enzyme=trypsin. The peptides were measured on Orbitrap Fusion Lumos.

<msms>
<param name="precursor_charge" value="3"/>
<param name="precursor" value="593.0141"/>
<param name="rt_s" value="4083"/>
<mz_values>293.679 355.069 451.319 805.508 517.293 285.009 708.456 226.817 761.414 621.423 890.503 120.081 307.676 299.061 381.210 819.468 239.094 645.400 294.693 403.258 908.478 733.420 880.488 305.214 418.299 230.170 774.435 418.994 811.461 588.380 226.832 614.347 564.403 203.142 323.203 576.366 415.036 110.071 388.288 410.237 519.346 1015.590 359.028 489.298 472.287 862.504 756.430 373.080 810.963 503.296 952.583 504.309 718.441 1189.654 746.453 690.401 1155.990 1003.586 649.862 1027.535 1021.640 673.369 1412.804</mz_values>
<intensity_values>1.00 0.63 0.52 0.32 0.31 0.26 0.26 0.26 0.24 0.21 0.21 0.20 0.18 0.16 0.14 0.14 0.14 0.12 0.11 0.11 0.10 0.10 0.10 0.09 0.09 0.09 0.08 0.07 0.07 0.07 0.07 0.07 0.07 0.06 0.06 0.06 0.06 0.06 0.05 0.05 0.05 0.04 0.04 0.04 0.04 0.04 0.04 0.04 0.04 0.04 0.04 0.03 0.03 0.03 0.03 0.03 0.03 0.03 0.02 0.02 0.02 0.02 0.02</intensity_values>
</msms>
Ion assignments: 110.071 [imm(H)], 294.693 [y2++], 305.214 [intact tag], 323.203 [y3++], 418.299 [b1], 451.319 [y1], 519.346 [b2], 576.366 [b3], 588.380 [y2], 645.400 [y3], 756.430 [y4-H2O], 774.435 [y4], 819.468 [b5], 862.504 [a6], 890.503 [b6], 1003.586 [b7], 1015.590 [y7], 1189.654 [b9]
Match: [+304.2071]-ITGWGALEGHK[+304.2071]
How sure: almost certain, 99%
Modifications: a TMTpro tag on the N-terminus and a TMTpro tag on K11
Theoretical neutral mass: 1776.0179 Da
Mass error: +1.4 ppm
Cleavages seen: 10 of 10
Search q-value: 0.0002